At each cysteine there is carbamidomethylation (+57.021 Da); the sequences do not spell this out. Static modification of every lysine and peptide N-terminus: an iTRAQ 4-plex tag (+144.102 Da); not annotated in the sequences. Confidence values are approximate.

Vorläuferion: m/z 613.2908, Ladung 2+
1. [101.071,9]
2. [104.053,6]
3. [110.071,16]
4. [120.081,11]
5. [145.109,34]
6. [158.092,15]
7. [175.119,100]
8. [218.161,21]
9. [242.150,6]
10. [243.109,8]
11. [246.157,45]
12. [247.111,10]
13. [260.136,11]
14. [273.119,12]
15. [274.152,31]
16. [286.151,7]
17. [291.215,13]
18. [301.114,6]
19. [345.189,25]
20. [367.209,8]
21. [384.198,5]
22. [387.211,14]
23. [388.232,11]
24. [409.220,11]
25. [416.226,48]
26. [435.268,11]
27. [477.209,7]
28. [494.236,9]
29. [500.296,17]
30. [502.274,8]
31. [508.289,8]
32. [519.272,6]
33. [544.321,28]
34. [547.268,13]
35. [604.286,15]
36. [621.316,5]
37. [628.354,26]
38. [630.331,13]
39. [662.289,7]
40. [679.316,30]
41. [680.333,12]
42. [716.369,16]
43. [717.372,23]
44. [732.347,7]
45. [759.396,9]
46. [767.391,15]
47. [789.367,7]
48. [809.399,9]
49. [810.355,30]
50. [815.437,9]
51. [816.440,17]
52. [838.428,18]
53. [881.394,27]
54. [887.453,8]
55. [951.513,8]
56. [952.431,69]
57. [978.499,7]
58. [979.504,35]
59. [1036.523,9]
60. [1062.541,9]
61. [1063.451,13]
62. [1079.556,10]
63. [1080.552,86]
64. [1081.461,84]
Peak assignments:
mz,ion
175.119,y1 +R
494.236,y4 +GFD
679.316,y6 +GQ
810.355,y7 +M
881.394,y8 +A
952.431,y9 +A
274.152,b1 +E
345.189,b2 +A
416.226,b3 +A
547.268,b4 +M
604.286,b5 +G
732.347,b6 +Q
789.367,b7 +G
158.092,y1-NH3
273.119,y2-NH3
477.209,y4-NH3
662.289,y6-NH3
246.157,a1
388.232,a3
519.272,a4
243.109,int GQG
101.071,imm(Q)
104.053,imm(M)
120.081,imm(F)
145.109,whole tag
Proposed sequence: EAAMGQGFDR
How sure: confident
Other candidates: -
Modified residues: only the fixed ones | Calculated mass: 1224.5679 Da | Mass error: -0.7 ppm | Bond coverage: 8 of 9 | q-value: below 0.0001 | Measured neutral mass: 1224.567 Da | Stretches of unproven order: F8-D9

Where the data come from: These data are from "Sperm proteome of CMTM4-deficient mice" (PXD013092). Species: Mus musculus. Experimental condition: material: sperm; itraq mix: Cmtm4 knockout and wild type. The enzyme used for digestion was trypsin. Spectra were acquired on Q Exactive.